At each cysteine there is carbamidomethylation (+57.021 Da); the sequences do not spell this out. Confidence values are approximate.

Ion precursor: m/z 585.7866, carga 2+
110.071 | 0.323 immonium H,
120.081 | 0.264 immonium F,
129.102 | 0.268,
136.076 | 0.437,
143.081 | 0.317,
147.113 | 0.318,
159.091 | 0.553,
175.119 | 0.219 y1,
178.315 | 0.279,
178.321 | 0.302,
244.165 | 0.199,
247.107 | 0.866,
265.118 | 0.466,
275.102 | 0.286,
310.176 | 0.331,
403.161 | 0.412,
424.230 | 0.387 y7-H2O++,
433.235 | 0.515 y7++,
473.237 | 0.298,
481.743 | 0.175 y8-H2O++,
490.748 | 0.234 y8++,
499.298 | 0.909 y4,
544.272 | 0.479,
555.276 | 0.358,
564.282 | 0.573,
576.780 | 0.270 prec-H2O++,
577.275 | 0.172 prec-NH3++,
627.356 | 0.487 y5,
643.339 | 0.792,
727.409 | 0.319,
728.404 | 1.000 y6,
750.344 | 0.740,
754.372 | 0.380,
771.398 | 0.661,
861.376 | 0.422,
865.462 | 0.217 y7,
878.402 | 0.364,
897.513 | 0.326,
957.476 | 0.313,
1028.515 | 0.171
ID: (carb)-FDHTQPQVR 80%

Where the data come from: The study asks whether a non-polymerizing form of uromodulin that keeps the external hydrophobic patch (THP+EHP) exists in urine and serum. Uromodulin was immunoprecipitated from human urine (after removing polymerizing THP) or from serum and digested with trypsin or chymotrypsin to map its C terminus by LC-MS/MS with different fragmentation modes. Experimental condition: organism: Homo sapiens; method: Orbitrap Fusion Lumos, trypsin digest, EThcD. Protein cleavage by trypsin. MS2 fragmentation method: HCD.